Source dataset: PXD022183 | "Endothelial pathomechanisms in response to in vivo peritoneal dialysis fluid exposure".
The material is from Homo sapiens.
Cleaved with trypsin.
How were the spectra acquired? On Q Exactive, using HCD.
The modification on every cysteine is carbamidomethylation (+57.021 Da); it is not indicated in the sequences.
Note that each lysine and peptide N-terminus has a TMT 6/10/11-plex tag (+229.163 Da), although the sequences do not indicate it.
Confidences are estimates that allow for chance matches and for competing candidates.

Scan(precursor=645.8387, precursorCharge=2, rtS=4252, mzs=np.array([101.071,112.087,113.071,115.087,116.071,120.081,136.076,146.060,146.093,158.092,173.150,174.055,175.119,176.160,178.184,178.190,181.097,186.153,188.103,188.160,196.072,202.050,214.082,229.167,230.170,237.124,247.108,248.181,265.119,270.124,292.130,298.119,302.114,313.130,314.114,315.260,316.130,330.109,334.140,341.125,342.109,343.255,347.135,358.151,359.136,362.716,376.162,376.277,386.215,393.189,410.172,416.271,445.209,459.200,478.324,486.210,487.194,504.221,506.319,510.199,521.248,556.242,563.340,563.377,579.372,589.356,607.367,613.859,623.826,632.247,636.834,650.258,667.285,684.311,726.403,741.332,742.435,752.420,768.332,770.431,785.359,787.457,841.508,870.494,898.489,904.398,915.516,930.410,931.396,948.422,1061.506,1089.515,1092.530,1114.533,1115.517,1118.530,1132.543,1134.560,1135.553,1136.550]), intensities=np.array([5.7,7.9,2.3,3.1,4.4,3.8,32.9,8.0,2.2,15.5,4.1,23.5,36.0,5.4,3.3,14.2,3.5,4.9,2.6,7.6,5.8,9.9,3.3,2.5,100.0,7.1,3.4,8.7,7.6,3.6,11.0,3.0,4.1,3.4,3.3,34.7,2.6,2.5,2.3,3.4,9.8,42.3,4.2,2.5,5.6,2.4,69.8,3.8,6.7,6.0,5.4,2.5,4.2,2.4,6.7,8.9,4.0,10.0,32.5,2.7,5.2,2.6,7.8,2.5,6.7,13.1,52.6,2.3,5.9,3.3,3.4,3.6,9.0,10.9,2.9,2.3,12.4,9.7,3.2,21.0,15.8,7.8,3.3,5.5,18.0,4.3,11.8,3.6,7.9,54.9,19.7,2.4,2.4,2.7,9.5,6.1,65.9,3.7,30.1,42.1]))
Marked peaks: imm Q = 101.071 | imm R-NH3 = 112.087 | imm Y = 136.076 | y1-NH3 = 158.092 | y1 = 175.119 | tag ion = 230.170 | internal-YT-CO = 237.124 | internal-YT-H2O = 247.108 | internal-YT = 265.119 | internal-YQ = 292.130 | a1 = 315.260 | b1 = 343.255 | internal-QW[+31.9898] = 347.135 | y2-NH3 = 376.162 | y2 = 393.189 | a2 = 478.324 | y3-NH3 = 504.221 | b2 = 506.319 | internal-YQW[+31.9898] = 510.199 | y3 = 521.248 | internal-YTYQ = 556.242 | a3 = 579.372 | b3-H2O = 589.356 | b3 = 607.367 | p-H2O²⁺ = 636.834 | y4-NH3 = 667.285 | y4 = 684.311 | a4 = 742.435 | b4-H2O = 752.420 | y5-NH3 = 768.332 | b4 = 770.431 | y5 = 785.359 | a5 = 870.494 | b5 = 898.489 | y6-H2O = 930.410 | y6-NH3 = 931.396 | y6 = 948.422
ID: IYTYQW[+31.9898]R
Confidence: 0.90
Other candidates: none close
Elemental formula: C58[13C]4H88N13[15N]O16
Monoisotopic mass: 1289.6607 Da
Backbone bonds with an ion: 6 of 6
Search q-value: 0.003
Organism: Homo sapiens